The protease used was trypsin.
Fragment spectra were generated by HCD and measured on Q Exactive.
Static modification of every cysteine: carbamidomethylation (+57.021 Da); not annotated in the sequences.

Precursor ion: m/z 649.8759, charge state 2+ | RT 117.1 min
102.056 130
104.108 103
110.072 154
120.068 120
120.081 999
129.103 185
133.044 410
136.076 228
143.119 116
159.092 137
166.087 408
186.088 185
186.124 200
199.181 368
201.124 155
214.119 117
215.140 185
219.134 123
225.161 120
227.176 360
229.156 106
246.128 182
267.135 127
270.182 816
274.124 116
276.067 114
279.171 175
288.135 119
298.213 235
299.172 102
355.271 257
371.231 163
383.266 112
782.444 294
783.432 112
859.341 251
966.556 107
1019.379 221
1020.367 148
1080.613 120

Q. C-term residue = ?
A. Threonine [T].

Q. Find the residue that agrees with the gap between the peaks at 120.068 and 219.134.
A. The gap comes to 99.066. The residue that fits is valine (V), residue mass 99.068.

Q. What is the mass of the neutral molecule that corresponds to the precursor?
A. (m/z − 1.00728) × 2 = 1297.737 Da.

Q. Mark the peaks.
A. 102.056 y1-H2O | 120.068 y1 | 199.181 a2 | 201.124 y2-H2O | 219.134 y2 | 227.176 b2 | 298.213 b3 | 299.172 internal LAN | 782.444 b7 | 966.556 b9 | 1080.613 b10

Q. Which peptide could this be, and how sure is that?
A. ILAIQNELANVT (prob. 0.99)

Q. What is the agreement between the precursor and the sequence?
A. The theoretical m/z is 649.8694, which gives an error of +10.1 ppm.

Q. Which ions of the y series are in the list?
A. y1 and y2.

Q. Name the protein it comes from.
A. K Homology domain-containing protein (NEMVEDRAFT_v1g211503, A7SFJ6), residues 542 to 553.